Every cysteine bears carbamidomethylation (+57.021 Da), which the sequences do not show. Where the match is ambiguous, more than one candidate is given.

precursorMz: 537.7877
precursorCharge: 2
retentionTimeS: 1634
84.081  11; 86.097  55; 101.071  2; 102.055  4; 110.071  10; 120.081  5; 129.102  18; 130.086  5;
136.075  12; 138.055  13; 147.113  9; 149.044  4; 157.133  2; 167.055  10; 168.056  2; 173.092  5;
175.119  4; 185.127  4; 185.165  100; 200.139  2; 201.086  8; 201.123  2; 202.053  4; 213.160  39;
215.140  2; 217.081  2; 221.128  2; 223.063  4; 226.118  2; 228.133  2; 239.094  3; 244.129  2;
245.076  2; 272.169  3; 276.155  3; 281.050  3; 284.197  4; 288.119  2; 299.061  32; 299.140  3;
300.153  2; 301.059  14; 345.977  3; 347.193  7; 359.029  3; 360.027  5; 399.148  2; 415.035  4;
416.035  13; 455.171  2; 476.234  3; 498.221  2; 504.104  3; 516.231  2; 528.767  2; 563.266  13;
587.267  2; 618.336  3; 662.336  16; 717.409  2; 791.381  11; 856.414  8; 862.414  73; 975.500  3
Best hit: VIAEVSEAEK, high
Modifications: none | Elemental formula: C46H79N11O18 | Mass error: +0.4 ppm | Matched intensity: 67% | Bonds covered: 9 of 9 | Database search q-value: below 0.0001 | Source protein: Aldehyde dehydrogenase domain-containing protein (100119724, A0A7M7QAD0) | Protein positions: 43-52 | Organism: Nasonia vitripennis | Residues the ladder does not order: none
Explained peaks:
* 185.165 = a2+
* 862.414 = y8+
* 86.097 = immonium L/I
* 213.160 = b2+
* 129.102 = y1-H2O+
* 662.336 = y6+
* 563.266 = y5+
* 84.081 = immonium K-NH3
* 791.381 = y7+
* 147.113 = y1+
* 201.086 = int(AE)
* 347.193 = y3+
* 173.092 = int(AE-CO)
* 130.086 = y1-NH3+
* 102.055 = immonium E
* 185.127 = int(IA)
* 284.197 = b3+
* 276.155 = y2+
* 975.500 = y9+
* 476.234 = y4+
* 300.153 = int(AEV)
* 288.119 = int(SEA)
* 157.133 = int(IA-CO)
* 217.081 = int(SE)

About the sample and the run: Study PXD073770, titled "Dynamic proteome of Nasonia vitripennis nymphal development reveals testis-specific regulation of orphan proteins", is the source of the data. Derived from Nasonia vitripennis. Enzymatic digestion was performed using trypsin. Mass spectrometer: Q Exactive HF.